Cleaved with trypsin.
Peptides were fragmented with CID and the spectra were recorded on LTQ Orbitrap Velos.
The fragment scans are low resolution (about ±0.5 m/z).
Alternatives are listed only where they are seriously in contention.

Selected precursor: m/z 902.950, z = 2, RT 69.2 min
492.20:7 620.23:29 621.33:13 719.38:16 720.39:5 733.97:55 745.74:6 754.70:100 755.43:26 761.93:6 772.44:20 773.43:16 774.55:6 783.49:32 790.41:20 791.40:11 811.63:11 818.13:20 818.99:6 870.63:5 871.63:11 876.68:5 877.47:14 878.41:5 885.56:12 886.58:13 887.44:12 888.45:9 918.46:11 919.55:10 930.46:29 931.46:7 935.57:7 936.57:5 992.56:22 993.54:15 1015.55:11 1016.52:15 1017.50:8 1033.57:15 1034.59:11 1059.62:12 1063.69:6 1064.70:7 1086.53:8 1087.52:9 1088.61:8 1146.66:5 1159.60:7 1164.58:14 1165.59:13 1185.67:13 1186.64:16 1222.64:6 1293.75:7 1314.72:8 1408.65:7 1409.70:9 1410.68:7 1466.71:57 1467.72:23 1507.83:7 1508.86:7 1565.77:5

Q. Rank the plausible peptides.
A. VALLDM[+15.9949]DLQAVQDMAR
Match confidence: highly likely

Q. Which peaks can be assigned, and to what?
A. y4 at 492.20, y5 at 620.23, y6 at 719.38, y7 at 790.41, y8 at 918.46, y10 at 1146.66, y11 at 1293.75, y12 at 1408.65, y14++ at 818.13, b9 at 1015.55, b10 at 1086.53, b11 at 1185.67, y7-H2O at 772.44, y5 M+1 at 621.33, y6 M+1 at 720.39, y7 M+1 at 791.40

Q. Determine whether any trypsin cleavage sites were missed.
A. No, none.

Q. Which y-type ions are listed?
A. y4, y5, y6, y7, y8, y10, y11, y12 and y14.

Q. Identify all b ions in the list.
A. b9, b10 and b11.